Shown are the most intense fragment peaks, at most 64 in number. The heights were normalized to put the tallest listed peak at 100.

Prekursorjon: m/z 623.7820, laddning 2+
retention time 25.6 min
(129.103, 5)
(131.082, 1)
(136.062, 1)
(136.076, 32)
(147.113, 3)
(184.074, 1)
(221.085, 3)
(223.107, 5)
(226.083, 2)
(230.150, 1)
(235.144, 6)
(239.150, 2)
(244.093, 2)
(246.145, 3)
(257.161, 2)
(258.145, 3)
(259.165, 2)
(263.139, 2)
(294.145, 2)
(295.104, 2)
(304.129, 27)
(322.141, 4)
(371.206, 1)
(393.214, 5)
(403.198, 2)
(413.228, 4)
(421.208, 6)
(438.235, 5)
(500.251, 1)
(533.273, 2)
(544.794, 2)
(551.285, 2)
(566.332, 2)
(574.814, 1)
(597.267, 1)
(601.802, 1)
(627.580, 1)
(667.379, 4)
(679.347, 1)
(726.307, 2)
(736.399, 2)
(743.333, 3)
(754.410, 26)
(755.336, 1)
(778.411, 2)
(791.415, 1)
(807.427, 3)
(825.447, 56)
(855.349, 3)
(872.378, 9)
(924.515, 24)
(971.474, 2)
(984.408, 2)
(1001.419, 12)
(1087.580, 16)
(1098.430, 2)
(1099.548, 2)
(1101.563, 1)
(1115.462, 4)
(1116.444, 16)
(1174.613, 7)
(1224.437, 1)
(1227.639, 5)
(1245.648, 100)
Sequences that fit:
- KQNENEEENL (confidence 90%)
Calculated monoisotopic mass: 1245.5473 Da; Precursor error: +1.7 ppm; Backbone bonds with an ion: 7 of 9; Protein match: ATP-dependent RNA helicase DDX24 (DDX24, Q9GZR7); Location: 352-361; Taxon: Homo sapiens; Measured neutral mass: 1245.549 Da; Order taken from the database: K1-Q2, N5-E6
Ion assignments: 239.150 -> b2-H2O | 246.145 -> y2 | 257.161 -> b2 | 371.206 -> b3 | 500.251 -> b4 | 597.267 -> b5-NH3 | 726.307 -> b6-NH3 | 743.333 -> b6 | 855.349 -> b7-NH3 | 872.378 -> b7 | 1001.419 -> b8 | 1098.430 -> b9-NH3 | 1115.462 -> b9
Likely also present: ASYVASTKYQK [z=2] - 147.113 -> y1 | 322.141 -> b3 | 421.208 -> b4 | 438.235 -> y3 | 566.332 -> y4 | 667.379 -> y5 | 754.410 -> y6 | 825.447 -> y7 | 924.515 -> y8 | 1087.580 -> y9 | 1099.548 -> b10 | 1174.613 -> y10

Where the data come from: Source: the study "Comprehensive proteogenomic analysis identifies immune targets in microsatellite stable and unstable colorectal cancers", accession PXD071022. The biological source of the sample is Homo sapiens. Conditions of this sample: material: primary tumor tissue (colon); clinical group: gastrointestinal stromal tumor; extract: HLA class I peptides (W6/32 immunoprecipitation). Proteolytic digestion was not part of the sample preparation. The spectra were recorded on Orbitrap Ascend.